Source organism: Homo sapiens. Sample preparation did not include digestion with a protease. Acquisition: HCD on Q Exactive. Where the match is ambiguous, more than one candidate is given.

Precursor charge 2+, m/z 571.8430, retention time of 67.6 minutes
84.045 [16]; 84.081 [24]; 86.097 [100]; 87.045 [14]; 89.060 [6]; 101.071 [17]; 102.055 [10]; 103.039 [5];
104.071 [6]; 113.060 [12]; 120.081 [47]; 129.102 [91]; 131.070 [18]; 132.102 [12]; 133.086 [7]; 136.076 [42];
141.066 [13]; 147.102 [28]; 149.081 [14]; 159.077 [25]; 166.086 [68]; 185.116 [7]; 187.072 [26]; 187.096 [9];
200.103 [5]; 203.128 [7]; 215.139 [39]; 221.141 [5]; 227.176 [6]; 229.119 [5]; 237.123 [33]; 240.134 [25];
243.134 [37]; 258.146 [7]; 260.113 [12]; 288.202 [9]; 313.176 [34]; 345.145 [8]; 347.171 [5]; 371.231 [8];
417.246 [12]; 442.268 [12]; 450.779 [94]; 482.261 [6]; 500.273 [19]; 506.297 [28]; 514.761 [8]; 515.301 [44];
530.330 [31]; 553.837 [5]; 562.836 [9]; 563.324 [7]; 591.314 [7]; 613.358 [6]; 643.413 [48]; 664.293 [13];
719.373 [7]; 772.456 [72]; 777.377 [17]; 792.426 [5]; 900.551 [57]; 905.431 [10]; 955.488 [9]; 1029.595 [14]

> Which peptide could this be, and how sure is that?
1. IEKELLERL, very high, 99%

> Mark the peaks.
  132.10 y1
  288.20 y2
  417.25 y3
  530.33 y4
  643.41 y5
  772.46 y6
  900.55 y7
  450.78 y7++
  1029.60 y8
  515.30 y8++
  243.13 b2
  371.23 b3
  500.27 b4
  613.36 b5
  506.30 b8++
  442.27 y7-NH3++
  482.26 b4-H2O
  215.14 a2
  562.84 p-H2O++
  563.32 p-NH3++
  227.18 internal LL
  240.13 internal EK-H2O
  258.15 internal EK
  84.05 imm(E-H2O)
  84.08 imm(K-NH3)
  86.10 imm(L/I)
  102.06 imm(E)
Likely interfering peptide: GEYDKAIQAF (2+), giving y1 166.09, b2 187.07, y2 237.12, b6 664.29, b7 777.38, y7 792.43, b8 905.43, y8 955.49